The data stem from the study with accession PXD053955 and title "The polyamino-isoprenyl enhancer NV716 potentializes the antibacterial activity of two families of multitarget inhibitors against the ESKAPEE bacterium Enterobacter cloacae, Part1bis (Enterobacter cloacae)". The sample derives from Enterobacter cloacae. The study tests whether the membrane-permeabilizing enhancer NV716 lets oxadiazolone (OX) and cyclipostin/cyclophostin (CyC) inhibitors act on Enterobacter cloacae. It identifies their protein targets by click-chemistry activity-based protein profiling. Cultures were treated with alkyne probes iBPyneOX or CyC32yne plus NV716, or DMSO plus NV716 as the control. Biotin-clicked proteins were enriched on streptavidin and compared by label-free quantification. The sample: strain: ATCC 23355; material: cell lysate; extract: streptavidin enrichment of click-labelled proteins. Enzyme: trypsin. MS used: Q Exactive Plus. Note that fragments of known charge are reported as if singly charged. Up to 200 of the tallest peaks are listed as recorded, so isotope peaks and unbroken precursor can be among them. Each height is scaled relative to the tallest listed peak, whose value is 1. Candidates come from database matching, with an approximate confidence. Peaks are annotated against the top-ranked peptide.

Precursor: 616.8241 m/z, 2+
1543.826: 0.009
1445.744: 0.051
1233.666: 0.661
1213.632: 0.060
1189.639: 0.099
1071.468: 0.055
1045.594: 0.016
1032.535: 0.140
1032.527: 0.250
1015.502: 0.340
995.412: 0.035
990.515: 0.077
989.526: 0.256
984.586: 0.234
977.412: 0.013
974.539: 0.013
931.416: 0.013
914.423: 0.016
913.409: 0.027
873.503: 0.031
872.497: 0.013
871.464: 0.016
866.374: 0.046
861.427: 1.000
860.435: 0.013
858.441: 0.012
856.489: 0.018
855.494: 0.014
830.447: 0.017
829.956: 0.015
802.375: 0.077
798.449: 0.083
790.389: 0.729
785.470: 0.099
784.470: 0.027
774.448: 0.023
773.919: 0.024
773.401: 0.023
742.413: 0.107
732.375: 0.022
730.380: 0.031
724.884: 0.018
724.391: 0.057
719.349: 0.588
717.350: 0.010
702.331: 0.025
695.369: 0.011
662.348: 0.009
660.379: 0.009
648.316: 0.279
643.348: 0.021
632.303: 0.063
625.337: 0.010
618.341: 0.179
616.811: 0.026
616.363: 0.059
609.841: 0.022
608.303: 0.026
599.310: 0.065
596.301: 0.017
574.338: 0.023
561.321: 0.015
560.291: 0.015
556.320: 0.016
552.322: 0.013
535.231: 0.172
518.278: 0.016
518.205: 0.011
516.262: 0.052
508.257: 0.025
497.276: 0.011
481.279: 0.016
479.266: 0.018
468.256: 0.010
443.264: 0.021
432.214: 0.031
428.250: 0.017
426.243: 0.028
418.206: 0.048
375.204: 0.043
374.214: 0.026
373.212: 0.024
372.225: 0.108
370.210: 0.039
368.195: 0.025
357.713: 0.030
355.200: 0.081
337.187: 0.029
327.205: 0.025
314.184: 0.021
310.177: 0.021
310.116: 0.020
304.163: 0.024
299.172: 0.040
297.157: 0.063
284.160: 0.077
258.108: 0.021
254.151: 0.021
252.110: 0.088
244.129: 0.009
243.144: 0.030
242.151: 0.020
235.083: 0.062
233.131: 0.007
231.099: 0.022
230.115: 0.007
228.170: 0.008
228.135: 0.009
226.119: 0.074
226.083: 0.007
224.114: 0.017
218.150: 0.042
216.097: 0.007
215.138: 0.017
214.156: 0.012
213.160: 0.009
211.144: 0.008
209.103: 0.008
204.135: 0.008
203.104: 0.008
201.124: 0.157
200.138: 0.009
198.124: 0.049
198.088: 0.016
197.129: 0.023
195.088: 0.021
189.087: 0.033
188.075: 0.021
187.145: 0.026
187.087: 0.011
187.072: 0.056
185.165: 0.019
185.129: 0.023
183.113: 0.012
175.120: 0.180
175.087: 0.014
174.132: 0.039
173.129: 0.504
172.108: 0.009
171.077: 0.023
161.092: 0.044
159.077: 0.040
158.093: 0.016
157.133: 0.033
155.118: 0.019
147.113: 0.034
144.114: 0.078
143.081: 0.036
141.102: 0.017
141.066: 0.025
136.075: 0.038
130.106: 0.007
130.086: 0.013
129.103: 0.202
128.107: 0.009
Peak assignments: 147.113 y1, 218.150 y2, 372.225 y4, 443.264 y5, 252.110 b2, 790.389 b6, 861.427 b7, 1015.502 b9, 508.257 b9^2, 129.103 y1-18, 130.086 y1-17, 200.138 y2-18, 201.124 y2-17, 355.200 y4-17, 235.083 b2-17, 224.114 a2, 226.119 internal AGP, 297.157 internal AGPA, 136.075 Y immonium, 130.106 y1-18 iso1
Match: NHIVYYAGPAK - 75%